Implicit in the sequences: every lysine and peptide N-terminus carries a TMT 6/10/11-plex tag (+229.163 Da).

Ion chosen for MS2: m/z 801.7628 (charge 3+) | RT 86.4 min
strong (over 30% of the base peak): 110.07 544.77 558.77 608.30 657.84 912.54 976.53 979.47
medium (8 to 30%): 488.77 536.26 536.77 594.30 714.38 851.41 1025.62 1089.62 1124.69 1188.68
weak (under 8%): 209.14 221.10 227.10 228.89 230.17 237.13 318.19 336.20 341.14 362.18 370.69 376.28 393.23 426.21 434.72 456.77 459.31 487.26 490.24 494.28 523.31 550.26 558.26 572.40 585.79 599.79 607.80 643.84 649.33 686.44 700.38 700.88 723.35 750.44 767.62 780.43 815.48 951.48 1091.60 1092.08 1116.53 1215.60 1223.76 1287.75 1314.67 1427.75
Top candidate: YTDNQQHVVIPENLM(ox)K
Match confidence: 99%
Chemical formula: C100[13C]8H173N25[15N]2O32S; Calculated mass: 2402.2670 Da; Protein: Glutamine--fructose-6-phosphate aminotransferase [isomerizing] (glmS, A0AAP8J3B0); Organism: Lacticaseibacillus rhamnosus; Measured neutral mass: 2402.267 Da; Stretches of unproven order: D3-N4, P11-E12, N13-L14
Fragment assignments:
mz,ion
110.07,immonium H
209.14,int HV-28
227.10,int PE
230.17,cleaved tag
237.13,int HV
336.20,int HVV
341.14,int PEN
376.28,y(1)
393.23,b(1)
456.77,y(6)-64(2+)
459.31,y(2)-64
488.77,y(6)(2+)
494.28,b(2)
523.31,y(2)
550.26,b(7)-17(2+)
558.77,b(7)(2+)
572.40,y(3)-64
599.79,b(8)-17(2+)
608.30,b(8)(2+)
649.33,b(9)-17(2+)
657.84,b(9)(2+)
686.44,y(4)-64
714.38,b(10)(2+)
723.35,b(4)
750.44,y(4)
780.43,p-64(3+)
815.48,y(5)-64
851.41,b(5)
912.54,y(6)-64
951.48,a(6)
976.53,y(6)
979.47,b(6)
1025.62,y(7)-64
1089.62,y(7)
1116.53,b(7)
1124.69,y(8)-64
1188.68,y(8)
1215.60,b(8)
1223.76,y(9)-64
1287.75,y(9)
1314.67,b(9)
1427.75,b(10)

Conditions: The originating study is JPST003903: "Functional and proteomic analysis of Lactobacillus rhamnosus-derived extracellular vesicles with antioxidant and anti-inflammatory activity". Origin (species): Lacticaseibacillus rhamnosus. Digest: trypsin. These are HCD spectra.